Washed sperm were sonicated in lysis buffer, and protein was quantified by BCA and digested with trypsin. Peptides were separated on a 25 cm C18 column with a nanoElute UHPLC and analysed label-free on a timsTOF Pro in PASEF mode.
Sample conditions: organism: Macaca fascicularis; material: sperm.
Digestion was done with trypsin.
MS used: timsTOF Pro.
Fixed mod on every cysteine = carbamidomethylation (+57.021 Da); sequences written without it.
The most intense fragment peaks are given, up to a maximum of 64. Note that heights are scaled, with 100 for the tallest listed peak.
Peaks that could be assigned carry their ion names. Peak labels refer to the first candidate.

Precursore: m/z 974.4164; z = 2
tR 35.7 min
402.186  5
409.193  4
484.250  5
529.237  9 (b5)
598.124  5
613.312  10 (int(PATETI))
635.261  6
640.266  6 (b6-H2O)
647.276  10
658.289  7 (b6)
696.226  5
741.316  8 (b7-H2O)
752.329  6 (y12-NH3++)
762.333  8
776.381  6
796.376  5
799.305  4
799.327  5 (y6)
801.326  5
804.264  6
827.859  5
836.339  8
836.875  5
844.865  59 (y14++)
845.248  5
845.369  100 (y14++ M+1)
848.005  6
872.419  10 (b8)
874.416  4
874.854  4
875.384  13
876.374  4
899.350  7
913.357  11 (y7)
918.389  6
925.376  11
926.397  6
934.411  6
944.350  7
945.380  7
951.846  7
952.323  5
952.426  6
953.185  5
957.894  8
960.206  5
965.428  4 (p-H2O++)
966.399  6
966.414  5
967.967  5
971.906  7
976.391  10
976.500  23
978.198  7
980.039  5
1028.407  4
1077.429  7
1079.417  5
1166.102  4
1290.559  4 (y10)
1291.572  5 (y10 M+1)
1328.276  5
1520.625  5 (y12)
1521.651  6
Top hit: VCPATETIYNDEFCTK (90%)
Calculated monoisotopic mass: 1946.8390 Da; Precursor error: -10.7 ppm; Intensity explained: 44%; Bond coverage: 7 of 15; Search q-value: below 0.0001; Stretches of unproven order: V1-C2, P3-A4, T7-I8, D11-K16